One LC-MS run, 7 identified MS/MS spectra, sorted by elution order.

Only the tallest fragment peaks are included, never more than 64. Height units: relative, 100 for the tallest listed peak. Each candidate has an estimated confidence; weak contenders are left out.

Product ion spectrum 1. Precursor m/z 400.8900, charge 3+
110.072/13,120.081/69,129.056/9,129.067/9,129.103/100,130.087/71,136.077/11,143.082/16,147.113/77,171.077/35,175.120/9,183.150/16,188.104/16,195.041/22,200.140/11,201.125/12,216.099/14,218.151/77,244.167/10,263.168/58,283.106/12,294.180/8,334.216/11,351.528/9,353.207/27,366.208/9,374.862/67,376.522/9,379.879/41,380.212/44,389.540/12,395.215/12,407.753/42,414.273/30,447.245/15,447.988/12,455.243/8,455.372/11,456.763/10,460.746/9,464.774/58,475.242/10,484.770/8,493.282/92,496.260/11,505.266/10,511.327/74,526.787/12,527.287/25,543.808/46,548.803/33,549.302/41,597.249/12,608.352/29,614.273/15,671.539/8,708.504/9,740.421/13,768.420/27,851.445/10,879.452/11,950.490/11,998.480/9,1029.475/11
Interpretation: NTGNFRPPVAK (99%)
Modifications: none; Formula: C53H85N17O15; Intensity explained: 51%; Protein match: Inactive tyrosine-protein kinase PEAK1 (PEAK1, Q9H792); Protein positions: 57-67; Observed mass: 1199.648 Da
Fragment matches: 147.113 -> y1; 218.151 -> y2; 414.273 -> y4; 511.327 -> y5; 334.216 -> y6 2+; 407.753 -> y7 2+; 464.774 -> y8 2+; 493.282 -> y9 2+; 543.808 -> y10 2+; 216.099 -> b2; 129.103 -> y1-H2O; 130.087 -> y1-NH3; 200.140 -> y2-H2O; 201.125 -> y2-NH3; 484.770 -> y9-NH3 2+; 188.104 -> a2; 395.215 -> prec-NH3 3+; 294.180 -> int PPV; 475.242 -> int GNFR; 120.081 -> imm. F

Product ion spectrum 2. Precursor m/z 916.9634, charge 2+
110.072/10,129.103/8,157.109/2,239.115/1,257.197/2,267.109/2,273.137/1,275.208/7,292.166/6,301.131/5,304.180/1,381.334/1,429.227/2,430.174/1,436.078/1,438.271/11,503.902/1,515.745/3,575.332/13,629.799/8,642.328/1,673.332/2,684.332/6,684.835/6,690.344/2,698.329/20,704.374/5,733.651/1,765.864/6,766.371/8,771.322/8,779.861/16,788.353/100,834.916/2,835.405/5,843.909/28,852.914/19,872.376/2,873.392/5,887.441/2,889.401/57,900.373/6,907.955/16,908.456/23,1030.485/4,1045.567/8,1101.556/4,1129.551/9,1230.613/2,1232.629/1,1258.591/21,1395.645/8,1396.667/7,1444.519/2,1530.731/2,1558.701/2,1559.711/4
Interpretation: RFHTMDELVEHYKK (99%)
Modifications: none; Formula: C82H125N23O23S; Intensity explained: 71%; Protein match: Cytoplasmic protein NCK2 (NCK2, O43639); Protein positions: 348-361; Observed mass: 1831.912 Da
Fragment matches: 275.208 -> y2; 438.271 -> y3; 575.332 -> y4; 704.374 -> y5; 1045.567 -> y8; 304.180 -> b2; 673.332 -> b5; 788.353 -> b6; 1030.485 -> b8; 515.745 -> b8 2+; 1129.551 -> b9; 1258.591 -> b10; 629.799 -> b10 2+; 1395.645 -> b11; 698.329 -> b11 2+; 1558.701 -> b12; 779.861 -> b12 2+; 843.909 -> b13 2+; 129.103 -> y1-H2O; 257.197 -> y2-H2O; 771.322 -> b6-NH3; 900.373 -> b7-NH3; 1101.556 -> a9; 907.955 -> prec-H2O 2+; 908.456 -> prec-NH3 2+; 239.115 -> int HT; 267.109 -> int EH; 273.137 -> int HY-CO; 292.166 -> int YK; 301.131 -> int HY; 429.227 -> int HYK; 430.174 -> int EHY; 110.072 -> imm. H

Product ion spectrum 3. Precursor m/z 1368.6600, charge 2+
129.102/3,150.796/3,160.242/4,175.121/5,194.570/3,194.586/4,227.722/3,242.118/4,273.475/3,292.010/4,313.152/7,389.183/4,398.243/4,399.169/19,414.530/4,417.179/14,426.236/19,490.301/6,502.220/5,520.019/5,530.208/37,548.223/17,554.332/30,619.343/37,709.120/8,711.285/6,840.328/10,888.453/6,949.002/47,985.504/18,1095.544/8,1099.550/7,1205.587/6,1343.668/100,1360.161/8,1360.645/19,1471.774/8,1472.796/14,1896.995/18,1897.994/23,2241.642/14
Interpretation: [Gln->pyro-Glu]-QAFSMYEPGSALKPFGGPPGDELTTR (90%)
Modifications: cyclisation to pyroglutamate on the N-terminus; Formula: C123H182N30O39S; Intensity explained: 79%; Protein match: ARF GTPase-activating protein GIT1 (GIT1, Q9Y2X7); Protein positions: 505-530; Observed mass: 2735.305 Da
Fragment matches: 175.121 -> y1; 490.301 -> y4; 619.343 -> y5; 888.453 -> y8; 985.504 -> y9; 1099.550 -> y11; 1343.668 -> y13; 1471.774 -> y14; 1896.995 -> y19; 949.002 -> y19 2+; 417.179 -> b4; 548.223 -> b5; 711.285 -> b6; 840.328 -> b7; 399.169 -> b4-H2O; 530.208 -> b5-H2O; 389.183 -> a4; 1360.161 -> prec-NH3 2+; 313.152 -> int PGSA; 426.236 -> int PGSAL; 554.332 -> int PGSALK; 1897.994 -> y19 isotope

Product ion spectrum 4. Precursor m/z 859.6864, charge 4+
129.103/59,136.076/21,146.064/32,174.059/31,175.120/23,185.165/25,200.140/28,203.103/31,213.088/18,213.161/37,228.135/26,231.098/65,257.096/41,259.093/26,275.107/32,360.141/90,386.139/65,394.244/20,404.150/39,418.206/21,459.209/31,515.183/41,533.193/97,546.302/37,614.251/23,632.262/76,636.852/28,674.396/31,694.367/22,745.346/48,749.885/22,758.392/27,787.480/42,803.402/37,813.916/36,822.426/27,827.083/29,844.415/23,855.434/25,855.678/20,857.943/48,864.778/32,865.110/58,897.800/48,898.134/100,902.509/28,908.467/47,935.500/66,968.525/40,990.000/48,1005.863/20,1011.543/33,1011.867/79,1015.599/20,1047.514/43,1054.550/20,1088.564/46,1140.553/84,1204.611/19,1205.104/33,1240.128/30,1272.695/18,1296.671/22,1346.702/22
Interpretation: [Acetyl]-MTEEVIVIAKWDYTAQQDQELDIKKNER (99%)
Modifications: acetylation on the N-terminus; Formula: C150H239N39O51S; Intensity explained: 88%; Protein match: Cytoplasmic protein NCK2 (NCK2, O43639); Protein positions: 1-28; Observed mass: 3434.716 Da
Fragment matches: 175.120 -> y1; 418.206 -> y3; 546.302 -> y4; 674.396 -> y5; 787.480 -> y6; 394.244 -> y6 2+; 902.509 -> y7; 1015.599 -> y8; 1272.695 -> y10; 636.852 -> y10 2+; 694.367 -> y11 2+; 758.392 -> y12 2+; 822.426 -> y13 2+; 857.943 -> y14 2+; 908.467 -> y15 2+; 990.000 -> y16 2+; 1047.514 -> y17 2+; 1140.553 -> y18 2+; 1204.611 -> y19 2+; 803.402 -> y19 3+; 1240.128 -> y20 2+; 827.083 -> y20 3+; 1296.671 -> y21 2+; 864.778 -> y21 3+; 897.800 -> y22 3+; 935.500 -> y23 3+; 968.525 -> y24 3+; 1054.550 -> y26 3+; 174.059 -> b1; 275.107 -> b2; 404.150 -> b3; 533.193 -> b4; 632.262 -> b5; 745.346 -> b6; 844.415 -> b7; 749.885 -> y12-NH3 2+; 813.916 -> y13-NH3 2+; 257.096 -> b2-H2O; 386.139 -> b3-H2O; 515.183 -> b4-H2O; 614.251 -> b5-H2O; 146.064 -> a1; 855.434 -> prec-NH3 4+; 185.165 -> int VI-CO; 200.140 -> int AK; 203.103 -> int TE-CO; 213.088 -> int TE-H2O; 213.161 -> int VI; 231.098 -> int TE; 259.093 -> int EE; 360.141 -> int TEE; 459.209 -> int TEEV; 136.076 -> imm. Y; 855.678 -> prec-NH3 4+ isotope; 865.110 -> y21 3+ isotope; 898.134 -> y22 3+ isotope; 1205.104 -> y19 2+ isotope

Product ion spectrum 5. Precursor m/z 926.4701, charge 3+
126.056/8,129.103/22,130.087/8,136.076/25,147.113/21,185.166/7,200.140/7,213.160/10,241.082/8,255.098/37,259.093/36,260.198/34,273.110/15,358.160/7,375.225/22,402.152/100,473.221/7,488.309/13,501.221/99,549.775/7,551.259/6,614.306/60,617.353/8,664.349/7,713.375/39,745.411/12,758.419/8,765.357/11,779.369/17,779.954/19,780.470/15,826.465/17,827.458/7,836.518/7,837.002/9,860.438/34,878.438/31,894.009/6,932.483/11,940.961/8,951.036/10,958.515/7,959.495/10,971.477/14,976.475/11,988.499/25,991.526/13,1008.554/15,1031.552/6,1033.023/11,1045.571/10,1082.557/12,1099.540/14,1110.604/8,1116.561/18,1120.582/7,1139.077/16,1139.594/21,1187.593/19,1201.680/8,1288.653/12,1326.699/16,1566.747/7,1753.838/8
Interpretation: [Acetyl]-TEEVIVIAKWDYTAQQDQELDIK (99%)
Modifications: acetylation on the N-terminus; Formula: C124H193N29O43; Intensity explained: 75%; Protein match: Cytoplasmic protein NCK2 (NCK2, O43639); Protein positions: 2-24; Observed mass: 2776.388 Da
Fragment matches: 147.113 -> y1; 260.198 -> y2; 375.225 -> y3; 488.309 -> y4; 617.353 -> y5; 745.411 -> y6; 860.438 -> y7; 988.499 -> y8; 1116.561 -> y9; 1187.593 -> y10; 1288.653 -> y11; 1566.747 -> y13; 940.961 -> y15 2+; 976.475 -> y16 2+; 1033.023 -> y17 2+; 1082.557 -> y18 2+; 273.110 -> b2; 402.152 -> b3; 501.221 -> b4; 614.306 -> b5; 713.375 -> b6; 826.465 -> b7; 1326.699 -> b11; 959.495 -> b16 2+; 129.103 -> y1-H2O; 130.087 -> y1-NH3; 971.477 -> y8-NH3; 1099.540 -> y9-NH3; 549.775 -> y9-H2O 2+; 255.098 -> b2-H2O; 1008.554 -> b9-NH3; 185.166 -> int VI-CO; 200.140 -> int AK; 213.160 -> int VI; 241.082 -> int EE-H2O; 259.093 -> int EE; 358.160 -> int EEV; 136.076 -> imm. Y

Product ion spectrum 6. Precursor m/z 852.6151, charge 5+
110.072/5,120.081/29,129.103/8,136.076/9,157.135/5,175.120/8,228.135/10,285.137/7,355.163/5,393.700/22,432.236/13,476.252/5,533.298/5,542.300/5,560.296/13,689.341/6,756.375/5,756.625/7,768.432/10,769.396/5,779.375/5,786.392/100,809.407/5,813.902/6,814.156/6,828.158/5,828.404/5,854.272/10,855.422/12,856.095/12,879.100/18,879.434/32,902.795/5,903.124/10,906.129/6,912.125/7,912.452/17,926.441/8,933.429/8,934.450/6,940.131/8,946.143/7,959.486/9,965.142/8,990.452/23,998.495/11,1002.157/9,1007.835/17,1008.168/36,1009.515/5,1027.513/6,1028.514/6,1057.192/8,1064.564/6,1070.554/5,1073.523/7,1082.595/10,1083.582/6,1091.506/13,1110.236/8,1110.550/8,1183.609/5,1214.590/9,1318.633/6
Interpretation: EKERPEISLPSDFEHTIHVGFDAVTGEFTGM[Oxidation]PEQWAR (90%)
Modifications: oxidation on M31; Formula: C189H280N50O61S; Intensity explained: 59%; Protein match: Serine/threonine-protein kinase PAK 1 (PAK1, Q13153); Protein positions: 69-105; Observed mass: 4258.039 Da
Fragment matches: 175.120 -> y1; 432.236 -> y3; 560.296 -> y4; 689.341 -> y5; 786.392 -> y6; 393.700 -> y6 2+; 933.429 -> y7; 990.452 -> y8; 1091.506 -> y9; 769.396 -> b6; 1082.595 -> b9; 855.422 -> b22 3+; 879.100 -> b23 3+; 912.125 -> b24 3+; 1007.835 -> b27 3+; 476.252 -> b8-H2O 2+; 756.375 -> b13-NH3 2+; 355.163 -> int PEQ; 110.072 -> imm. H; 120.081 -> imm. F; 879.434 -> b23 3+ isotope; 912.452 -> b24 3+ isotope; 1008.168 -> b27 3+ isotope

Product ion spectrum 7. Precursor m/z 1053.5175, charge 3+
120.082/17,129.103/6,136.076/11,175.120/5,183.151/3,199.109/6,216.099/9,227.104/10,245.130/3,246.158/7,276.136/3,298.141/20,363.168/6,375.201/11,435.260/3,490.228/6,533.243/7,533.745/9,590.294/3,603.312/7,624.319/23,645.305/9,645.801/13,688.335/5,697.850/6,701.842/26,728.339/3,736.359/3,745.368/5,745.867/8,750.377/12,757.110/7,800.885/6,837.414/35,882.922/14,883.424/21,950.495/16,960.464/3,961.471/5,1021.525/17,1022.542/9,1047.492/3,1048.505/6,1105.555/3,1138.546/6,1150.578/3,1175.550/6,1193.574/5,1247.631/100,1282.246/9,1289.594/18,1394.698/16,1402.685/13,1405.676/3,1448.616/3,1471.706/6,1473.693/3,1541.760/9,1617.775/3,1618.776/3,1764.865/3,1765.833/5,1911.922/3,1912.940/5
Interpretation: [Gln->pyro-Glu]-QIPISDHWSQNLSQFFPEAISFIDEAR (99%)
Modifications: cyclisation to pyroglutamate on the N-terminus; Formula: C145H208N36O44; Intensity explained: 83%; Observed mass: 3157.531 Da
Fragment matches: 175.120 -> y1; 246.158 -> y2; 375.201 -> y3; 490.228 -> y4; 603.312 -> y5; 750.377 -> y6; 837.414 -> y7; 950.495 -> y8; 1021.525 -> y9; 1150.578 -> y10; 1247.631 -> y11; 624.319 -> y11 2+; 1394.698 -> y12; 697.850 -> y12 2+; 1541.760 -> y13; 435.260 -> b4; 960.464 -> b8; 1047.492 -> b9; 1175.550 -> b10; 1289.594 -> b11; 645.305 -> b11 2+; 1402.685 -> b12; 701.842 -> b12 2+; 745.368 -> b13 2+; 1617.775 -> b14; 1764.865 -> b15; 882.922 -> b15 2+; 1911.922 -> b16; 1471.706 -> b13-H2O; 736.359 -> b13-H2O 2+; 800.885 -> b14-NH3 2+; 199.109 -> int PE-CO; 216.099 -> int SQ; 227.104 -> int PE; 245.130 -> int FP; 276.136 -> int QF; 298.141 -> int PEA; 363.168 -> int SQF; 120.082 -> imm. F; 645.801 -> b11 2+ isotope; 745.867 -> b13 2+ isotope; 883.424 -> b15 2+ isotope; 1618.776 -> b14 isotope; 1912.940 -> b16 isotope

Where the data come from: Sample source (organism): Homo sapiens. The peptides come from proteins digested with trypsin. These are HCD spectra.